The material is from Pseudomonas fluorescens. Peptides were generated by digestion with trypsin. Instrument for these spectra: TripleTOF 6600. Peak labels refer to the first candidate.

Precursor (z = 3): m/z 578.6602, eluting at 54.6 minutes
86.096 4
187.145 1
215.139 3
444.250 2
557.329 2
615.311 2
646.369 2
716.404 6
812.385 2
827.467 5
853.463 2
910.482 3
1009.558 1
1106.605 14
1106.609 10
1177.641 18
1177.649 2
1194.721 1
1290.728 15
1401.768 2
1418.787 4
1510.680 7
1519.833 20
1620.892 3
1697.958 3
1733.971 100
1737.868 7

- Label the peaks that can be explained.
  86.096 imm. L/I | 187.145 a2+ | 215.139 b2+ | 444.250 b4+ | 557.329 b5+ | 716.404 y7+ | 853.463 y8+ | 910.482 y9+ | 1009.558 y10+ | 1106.605 y11+ | 1177.641 y12+ | 1290.728 y13+ | 1401.768 y14-NH3+ | 1418.787 y14+ | 1519.833 y15+ | 1620.892 y16+ | 1733.971 precursor+

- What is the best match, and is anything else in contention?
  ITTQLAPVGHGQAVSVR, probability 0.99

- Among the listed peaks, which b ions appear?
  b2, b4 and b5.